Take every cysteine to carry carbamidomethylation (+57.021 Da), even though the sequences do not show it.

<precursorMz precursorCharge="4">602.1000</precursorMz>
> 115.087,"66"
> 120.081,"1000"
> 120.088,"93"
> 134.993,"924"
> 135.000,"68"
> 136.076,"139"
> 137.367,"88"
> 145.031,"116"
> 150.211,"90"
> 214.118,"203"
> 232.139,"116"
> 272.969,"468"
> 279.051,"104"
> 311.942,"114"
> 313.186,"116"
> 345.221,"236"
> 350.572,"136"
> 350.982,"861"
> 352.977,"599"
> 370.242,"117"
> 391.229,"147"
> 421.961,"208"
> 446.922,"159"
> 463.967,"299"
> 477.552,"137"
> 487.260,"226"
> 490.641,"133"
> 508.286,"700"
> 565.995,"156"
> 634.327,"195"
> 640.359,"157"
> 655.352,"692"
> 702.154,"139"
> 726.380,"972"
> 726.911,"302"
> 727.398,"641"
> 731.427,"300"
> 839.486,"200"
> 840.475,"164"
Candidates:
1. GGVLAQIKSQKVQDILAFYLGR as its M+1 isotope	likely, 80%
Measured neutral mass: 2404.371 Da (M+1 peak)
Fragment matches:
232.139	y2
345.221	y3
508.286	y4
655.352	y5
726.380	y6
839.486	y7
214.118	b3
726.911	b14^2
313.186	internal LAQ
370.242	internal QIK
120.081	imm F
136.076	imm Y

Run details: Organism: Homo sapiens. The protease used was trypsin. The spectra were recorded with HCD fragmentation.